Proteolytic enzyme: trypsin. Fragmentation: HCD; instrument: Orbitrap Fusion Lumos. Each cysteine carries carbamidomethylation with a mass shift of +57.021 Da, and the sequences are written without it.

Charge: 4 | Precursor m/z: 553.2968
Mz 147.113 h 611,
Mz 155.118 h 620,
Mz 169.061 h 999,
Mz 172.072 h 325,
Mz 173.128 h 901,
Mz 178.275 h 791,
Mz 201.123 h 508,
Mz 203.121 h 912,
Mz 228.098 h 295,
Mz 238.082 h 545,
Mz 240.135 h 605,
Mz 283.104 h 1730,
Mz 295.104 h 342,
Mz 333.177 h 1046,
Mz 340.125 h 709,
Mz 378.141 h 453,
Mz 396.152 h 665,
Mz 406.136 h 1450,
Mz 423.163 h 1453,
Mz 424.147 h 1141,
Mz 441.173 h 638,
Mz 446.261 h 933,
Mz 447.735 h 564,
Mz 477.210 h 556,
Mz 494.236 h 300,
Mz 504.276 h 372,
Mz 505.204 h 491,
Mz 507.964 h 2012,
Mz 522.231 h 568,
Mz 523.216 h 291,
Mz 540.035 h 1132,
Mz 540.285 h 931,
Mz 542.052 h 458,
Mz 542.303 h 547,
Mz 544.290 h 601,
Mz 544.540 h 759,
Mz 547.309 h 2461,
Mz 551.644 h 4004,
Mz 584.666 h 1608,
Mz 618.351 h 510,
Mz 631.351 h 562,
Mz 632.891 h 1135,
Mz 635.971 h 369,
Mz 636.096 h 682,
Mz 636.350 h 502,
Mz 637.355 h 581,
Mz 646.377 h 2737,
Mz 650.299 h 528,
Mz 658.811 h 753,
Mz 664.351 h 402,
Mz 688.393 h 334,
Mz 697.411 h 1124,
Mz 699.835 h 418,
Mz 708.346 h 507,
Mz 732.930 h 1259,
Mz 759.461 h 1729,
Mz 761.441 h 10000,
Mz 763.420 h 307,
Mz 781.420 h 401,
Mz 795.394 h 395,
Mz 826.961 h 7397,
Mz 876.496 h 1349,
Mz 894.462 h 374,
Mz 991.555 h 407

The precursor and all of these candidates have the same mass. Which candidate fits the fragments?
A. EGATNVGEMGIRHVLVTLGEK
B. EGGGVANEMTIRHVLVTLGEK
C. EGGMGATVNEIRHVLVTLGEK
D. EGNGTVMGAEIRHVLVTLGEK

Final answer: D, EGNGTVMGAEIRHVLVTLGEK.

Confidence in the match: 99%
Fragment assignments: 147.113 (y1), 333.177 (y3), 446.261 (y4), 547.309 (y5), 646.377 (y6), 759.461 (y7), 632.891 (y11 2+), 697.411 (y12 2+), 732.930 (y13 2+), 761.441 (y14 2+), 507.964 (y14 3+), 826.961 (y15 2+), 551.644 (y15 3+), 876.496 (y16 2+), 584.666 (y16 3+), 618.351 (y17 3+), 637.355 (y18 3+), 169.061 (b2-H2O), 283.104 (b3-H2O), 340.125 (b4-H2O), 441.173 (b5-H2O), 172.072 (int(GN)), 173.128 (int(TV-CO)), 201.123 (int(TV))